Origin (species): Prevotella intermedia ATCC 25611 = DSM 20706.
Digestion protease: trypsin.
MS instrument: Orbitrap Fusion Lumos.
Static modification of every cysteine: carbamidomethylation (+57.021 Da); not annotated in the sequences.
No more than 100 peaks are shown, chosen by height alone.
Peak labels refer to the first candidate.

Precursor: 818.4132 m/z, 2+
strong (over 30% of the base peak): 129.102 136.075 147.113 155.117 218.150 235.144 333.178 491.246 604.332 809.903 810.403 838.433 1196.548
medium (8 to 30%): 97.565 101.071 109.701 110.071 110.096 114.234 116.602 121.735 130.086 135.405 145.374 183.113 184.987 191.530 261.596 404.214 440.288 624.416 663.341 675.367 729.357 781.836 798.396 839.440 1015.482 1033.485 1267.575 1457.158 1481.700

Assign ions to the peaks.
147.113 [y(1) +K], 218.150 [y(2) +A], 333.178 [y(3) +D], 404.214 [y(4) +A], 491.246 [y(5) +S], 604.332 [y(6) +L], 675.367 [y(7) +A], 838.433 [y(8) +Y], 1196.548 [y(11) +END], 1267.575 [y(12) +A], 1481.700 [y(14) +TL], 155.117 [b(1) +(+26.02)-K], 440.288 [b(4) +TLA], 798.396 [b(7) +END], 129.102 [y(1)-H2O], 130.086 [y(1)-NH3], 1015.482 [b(9)-NH3], 809.903 [precursor-NH3 2+], 136.075 [imm. Y], 810.403 [precursor-NH3 2+ 13C], 839.440 [y(8) 13C]

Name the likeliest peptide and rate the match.
#1 (+26.02)-KTLAENDYALSADAK	very likely

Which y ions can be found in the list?
y1, y2, y3, y4, y5, y6, y7, y8, y11, y12 and y14.

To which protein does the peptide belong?
Trypsin (CTM58_04345, A0A2M8TTV5), residues 956 to 970 (not unique: other genes encoding it, 12).

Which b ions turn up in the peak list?
b1, b4 and b7.

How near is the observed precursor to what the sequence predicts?
m/z (calc) = 818.4149; error = -2.0 ppm.